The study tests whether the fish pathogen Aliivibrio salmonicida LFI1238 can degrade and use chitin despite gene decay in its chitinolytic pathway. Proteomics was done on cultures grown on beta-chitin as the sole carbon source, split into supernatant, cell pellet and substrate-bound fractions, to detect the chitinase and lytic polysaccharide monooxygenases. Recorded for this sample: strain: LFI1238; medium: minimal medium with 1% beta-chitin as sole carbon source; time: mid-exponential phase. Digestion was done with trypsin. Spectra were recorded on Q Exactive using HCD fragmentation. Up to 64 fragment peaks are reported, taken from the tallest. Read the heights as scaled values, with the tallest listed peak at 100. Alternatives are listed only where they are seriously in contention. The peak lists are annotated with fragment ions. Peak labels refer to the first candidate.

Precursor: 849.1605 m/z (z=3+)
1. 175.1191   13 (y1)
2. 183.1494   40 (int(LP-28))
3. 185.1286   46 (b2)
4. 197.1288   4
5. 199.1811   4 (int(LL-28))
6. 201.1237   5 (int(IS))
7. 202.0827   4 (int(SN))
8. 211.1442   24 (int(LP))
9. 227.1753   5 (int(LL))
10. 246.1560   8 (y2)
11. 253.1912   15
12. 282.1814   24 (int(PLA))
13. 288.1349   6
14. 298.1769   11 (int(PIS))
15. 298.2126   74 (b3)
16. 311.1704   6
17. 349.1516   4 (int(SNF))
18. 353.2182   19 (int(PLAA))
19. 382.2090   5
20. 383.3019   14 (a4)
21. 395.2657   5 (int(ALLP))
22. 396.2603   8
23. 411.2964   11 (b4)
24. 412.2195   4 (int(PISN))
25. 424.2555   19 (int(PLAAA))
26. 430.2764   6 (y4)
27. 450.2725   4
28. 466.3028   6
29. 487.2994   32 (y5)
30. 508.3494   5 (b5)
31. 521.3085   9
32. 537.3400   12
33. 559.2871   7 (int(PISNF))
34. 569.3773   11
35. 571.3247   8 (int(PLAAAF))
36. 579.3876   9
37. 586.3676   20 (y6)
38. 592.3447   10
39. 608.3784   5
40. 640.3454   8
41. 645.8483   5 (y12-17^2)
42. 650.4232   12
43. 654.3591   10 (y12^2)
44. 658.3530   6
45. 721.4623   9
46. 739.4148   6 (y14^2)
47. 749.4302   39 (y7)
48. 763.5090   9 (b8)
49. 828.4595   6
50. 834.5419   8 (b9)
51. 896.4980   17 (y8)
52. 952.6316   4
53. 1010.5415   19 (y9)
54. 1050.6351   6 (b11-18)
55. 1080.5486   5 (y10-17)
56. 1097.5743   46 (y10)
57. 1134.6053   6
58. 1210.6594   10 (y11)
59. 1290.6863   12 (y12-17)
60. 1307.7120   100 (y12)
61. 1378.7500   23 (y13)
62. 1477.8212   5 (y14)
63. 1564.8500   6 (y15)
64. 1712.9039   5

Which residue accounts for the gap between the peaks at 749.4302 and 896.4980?
The residue mass of phenylalanine (F) is 147.0684, which matches the gap of 147.0678.

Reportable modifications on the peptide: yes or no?
Nope.

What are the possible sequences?
LALLPLAAAFSVAPISNFYVGAIAR (confidence 0.99)

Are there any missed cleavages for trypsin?
It has none.